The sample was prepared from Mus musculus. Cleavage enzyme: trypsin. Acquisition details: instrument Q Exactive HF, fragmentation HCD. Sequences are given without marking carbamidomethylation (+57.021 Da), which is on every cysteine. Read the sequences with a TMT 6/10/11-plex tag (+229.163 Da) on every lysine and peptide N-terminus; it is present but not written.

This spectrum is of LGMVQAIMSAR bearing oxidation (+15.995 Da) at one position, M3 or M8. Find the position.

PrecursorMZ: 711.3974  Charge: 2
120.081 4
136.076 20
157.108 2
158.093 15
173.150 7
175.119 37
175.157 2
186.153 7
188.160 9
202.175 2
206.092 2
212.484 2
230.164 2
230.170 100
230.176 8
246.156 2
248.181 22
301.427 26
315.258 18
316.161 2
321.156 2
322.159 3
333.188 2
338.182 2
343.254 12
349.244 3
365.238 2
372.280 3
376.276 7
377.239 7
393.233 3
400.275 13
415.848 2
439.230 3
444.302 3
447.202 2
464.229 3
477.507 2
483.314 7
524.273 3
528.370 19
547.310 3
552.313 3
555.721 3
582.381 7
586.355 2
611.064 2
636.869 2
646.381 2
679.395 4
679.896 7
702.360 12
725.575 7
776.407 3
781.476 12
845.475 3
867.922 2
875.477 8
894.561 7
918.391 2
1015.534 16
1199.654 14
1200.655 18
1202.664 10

M3, not M8, is consistent with b3 at 547.310, b6 at 845.475 and y8 at 875.477. The site of modification is M3; the peptide is LGM(+15.99)VQAIMSAR.

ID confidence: near certain, 99%
Peak annotations: 230.170 whole tag, 175.119 y1, 315.258 a1, 1015.534 y10-CH4SO, 158.093 y1-NH3, 400.275 b2, 343.254 b1, 781.476 b6-CH4SO, 875.477 y8, 894.561 b7-CH4SO, 483.314 b3-CH4SO, 582.381 b4-CH4SO, 679.395 precursor-CH4SO²⁺, 845.475 b6, 547.310 b3, 372.280 a2, 464.229 y4, 776.407 y7, 447.202 y4-NH3, 316.161 y3-NH3, 333.188 y3, 646.381 b4, 246.156 y2, 157.108 y1-H2O